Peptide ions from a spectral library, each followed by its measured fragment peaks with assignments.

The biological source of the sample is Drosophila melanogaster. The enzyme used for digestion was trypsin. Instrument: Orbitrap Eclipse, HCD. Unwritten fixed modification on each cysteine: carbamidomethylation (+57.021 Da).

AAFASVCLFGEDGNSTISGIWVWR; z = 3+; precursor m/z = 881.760
<peaks>
156.428 : 3
159.091 : 7 imm. W
171.076 : 3
171.113 : 2 internal-GI
175.118 : 10 y1+
181.835 : 3
183.149 : 6
186.124 : 3
186.717 : 3
191.466 : 3
195.943 : 3
197.129 : 3 internal-TI-H2O
200.138 : 3
211.143 : 3
212.103 : 3
215.138 : 7 internal-TI
219.113 : 4 internal-AF
219.503 : 3
240.134 : 5
242.149 : 3
245.128 : 6
246.127 : 4 internal-CL-CO
250.177 : 5
274.122 : 4 internal-CL
290.150 : 15 b3+
318.147 : 4
326.172 : 3
333.192 : 4
350.874 : 3
361.197 : 14 y2+
367.152 : 4
375.165 : 3
430.207 : 5 b5-H2O+
448.217 : 5 b5+
449.165 : 4 internal-FGED
458.239 : 9
460.266 : 13 y3+
481.933 : 4
529.276 : 9 b6-H2O+
538.234 : 3
543.295 : 5
547.287 : 4 b6+
550.285 : 3
620.234 : 5
646.345 : 35 y4+
759.427 : 11 y5+
788.154 : 4
802.395 : 5 b8-H2O+
816.450 : 34 y6+
903.482 : 100 y7+
1016.566 : 33 y8+
1117.618 : 17 y9+
1119.633 : 3
1204.647 : 10 y10+
1206.316 : 4
1207.257 : 3
1265.623 : 4
1472.728 : 4 y13-H2O+
1562.836 : 4
1676.796 : 8 y15+
</peaks>
P(correct): 99%